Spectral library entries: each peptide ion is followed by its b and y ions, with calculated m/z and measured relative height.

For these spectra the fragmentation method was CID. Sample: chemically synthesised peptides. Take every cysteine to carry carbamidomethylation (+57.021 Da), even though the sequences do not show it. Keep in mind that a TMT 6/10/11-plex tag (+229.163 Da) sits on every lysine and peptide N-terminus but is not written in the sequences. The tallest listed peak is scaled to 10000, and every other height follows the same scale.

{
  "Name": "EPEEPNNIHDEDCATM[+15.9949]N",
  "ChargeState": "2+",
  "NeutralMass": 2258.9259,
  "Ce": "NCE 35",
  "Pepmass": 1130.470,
  "mz_values": [359.213,381.144,456.266,585.308,612.212,645.320,702.833,714.351,727.239,767.355,773.798,824.868,838.320,856.281,904.883,925.446,940.402,951.367,971.308,990.926,1039.489,1064.443,1108.367,1152.573,1221.451,1289.632,1335.494,1404.659,1533.702,1546.590,1648.729,1879.797,1901.728],
  "intensity_values": [3333,476,476,2856,1428,476,952,9521,1428,3809,1428,5713,476,1428,3809,2856,10000,952,1428,3809,5239,4761,8569,8569,1428,7144,1428,3809,1904,1904,7144,476,1428],
  "annotation": ["b1+","y3+","b2+","b3+","y5+","b9++","b10++","b4+","y6+","b11++","y13++","b12++","y14++","y7+","b13++","b6+","b14++","y16++","y8+","b15++","b7+","b16++","y9+","b8+","y10+","b9+","y11+","b10+","b11+","y13+","b12+","b14+","y16+"]
}

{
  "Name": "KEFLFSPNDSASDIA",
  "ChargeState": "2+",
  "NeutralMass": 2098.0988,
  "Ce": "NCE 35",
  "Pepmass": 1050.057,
  "mz_values": [563.267,587.428,711.413,716.471,768.927,812.443,847.961,863.539,889.390,891.477,948.991,976.422,1005.533,1123.490,1210.724,1421.819,1536.846],
  "intensity_values": [200,400,600,500,6699,900,1100,500,1000,700,10000,1500,2500,2000,1899,300,200],
  "annotation": ["y6+","b1+","b8++","b2+","b9++","b10++","b11++","b3+","y9+","b12++","b13++","y10+","b14++","y11+","b6+","b8+","b9+"]
}

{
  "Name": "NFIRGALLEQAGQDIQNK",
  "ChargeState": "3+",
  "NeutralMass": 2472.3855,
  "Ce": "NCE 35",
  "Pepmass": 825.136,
  "mz_values": [344.213,376.276,380.737,444.766,487.777,490.319,491.282,501.308,557.850,604.366,618.377,622.372,686.401,721.919,731.461,750.430,760.467,793.441,814.460,828.960,846.488,871.973,888.525,928.515,935.521,974.547,992.063,992.544,1001.609,1031.568,1049.566,1065.597,1102.605,1114.693,1230.664,1243.736,1359.707,1371.795,1442.832,1499.853,1742.939],
  "intensity_values": [200,800,100,100,300,1200,400,300,600,200,2200,2300,1801,1300,3000,1400,300,400,800,100,1300,10000,200,1700,200,400,200,1500,500,1500,1200,400,800,600,300,700,200,300,300,200,200],
  "annotation": ["b1+","y1+","b4++","b6++","y6++","y2+","b2+","b7++","b8++","b3+","y3+","b9++","b10++","b11++","y4+","b12++","b4+","y12++","b13++","y13++","y5+","b14++","b6+","b15++","y15++","y6+","y16++","b16++","b7+","y7+","b17++","y17++","y8+","b8+","y9+","b9+","y10+","b10+","b11+","b12+","b14+"]
}

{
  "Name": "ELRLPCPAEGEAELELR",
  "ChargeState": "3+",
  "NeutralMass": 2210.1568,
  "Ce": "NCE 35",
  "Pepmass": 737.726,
  "mz_values": [288.203,314.703,359.213,472.297,499.786,530.330,548.313,583.831,607.307,628.398,648.353,659.372,676.863,687.322,730.409,741.482,776.903,841.424,859.452,870.441,897.966,916.473,926.983,962.488,998.565,1019.030,1045.516,1116.553,1213.606,1295.698,1470.689],
  "intensity_values": [2400,400,500,200,1000,1200,300,900,400,200,1899,200,400,100,800,400,700,5498,200,200,1200,1600,1500,10000,100,1100,600,200,1000,100,200],
  "annotation": ["y2+","b3++","b1+","b2+","b6++","y4+","b7++","b8++","y11++","b3+","b9++","y5+","b10++","y12++","y6+","b4+","b12++","b13++","y7+","y15++","b14++","y8+","y16++","b15++","b6+","b16++","y9+","y10+","y11+","b9+","y13+"]
}

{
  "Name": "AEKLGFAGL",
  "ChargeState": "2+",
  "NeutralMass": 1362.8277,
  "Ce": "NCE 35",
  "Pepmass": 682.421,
  "mz_values": [301.207,430.250,450.800,479.310,552.845,588.363,616.874,787.508,900.592,934.592,957.613,1063.635,1104.682],
  "intensity_values": [400,1100,1801,3401,8901,10000,6499,500,500,1600,400,800,200],
  "annotation": ["b1+","b2+","b4++","b5++","b6++","b7++","b8++","b3+","b4+","y7+","b5+","y8+","b6+"]
}

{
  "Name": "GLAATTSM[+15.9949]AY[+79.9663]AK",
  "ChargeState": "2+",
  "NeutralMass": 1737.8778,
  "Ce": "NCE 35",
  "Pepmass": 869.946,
  "mz_values": [287.192,376.276,400.276,447.313,471.313,542.350,599.275,634.793,643.398,690.343,726.854,744.445,761.380,831.477,908.415,978.513,995.447,1049.550,1096.495,1197.542,1268.579,1292.579,1339.617,1363.617,1452.701],
  "intensity_values": [2400,6299,6499,3799,9600,10000,1200,200,7598,3101,3401,6602,7700,5601,2400,2800,5400,1899,4700,4800,3899,1899,2800,3201,600],
  "annotation": ["b1+","y1+","b2+","y2+","b3+","b4+","y8++","y9++","b5+","y3+","y11++","b6+","y4+","b7+","y5+","b8+","y6+","b9+","y7+","y8+","y9+","b10+","y10+","b11+","y11+"]
}

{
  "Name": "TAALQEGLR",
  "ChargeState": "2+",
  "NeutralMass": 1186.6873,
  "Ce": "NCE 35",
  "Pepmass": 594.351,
  "mz_values": [175.119,288.203,331.218,345.224,402.255,473.292,474.267,586.376,602.326,714.435,715.410,786.447,843.477,857.484,900.499,1013.583],
  "intensity_values": [1300,200,2500,9102,2100,4299,1300,4700,700,4600,3000,3000,10000,5298,3601,2800],
  "annotation": ["y1+","y2+","b1+","y3+","b2+","b3+","y4+","b4+","y5+","b5+","y6+","y7+","b6+","y8+","b7+","b8+"]
}

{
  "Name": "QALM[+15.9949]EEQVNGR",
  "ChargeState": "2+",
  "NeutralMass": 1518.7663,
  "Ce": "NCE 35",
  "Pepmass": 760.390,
  "mz_values": [358.229,542.350,573.310,702.353,947.471],
  "intensity_values": [5000,5000,10000,5000,5000],
  "annotation": ["b1+","b3+","y5+","y6+","b6+"]
}

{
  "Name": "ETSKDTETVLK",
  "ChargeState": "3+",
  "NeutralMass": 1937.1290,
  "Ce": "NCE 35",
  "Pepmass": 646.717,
  "mz_values": [359.213,376.276,452.779,460.260,489.360,510.292,517.800,547.292,560.816,588.428,625.337,675.861,689.476,696.429,725.396,739.945,781.938,790.469,818.518,904.550,919.566,1019.577,1034.593,1249.668],
  "intensity_values": [800,2300,800,400,3000,10000,200,400,1300,1400,4800,2600,2300,300,3201,1000,1700,3101,700,100,4500,300,300,200],
  "annotation": ["b1+","y1+","b4++","b2+","y2+","b5++","y7++","b3+","b6++","y3+","b7++","b8++","y4+","y8++","b9++","y9++","b10++","y10++","y5+","b4+","y6+","b5+","y7+","b7+"]
}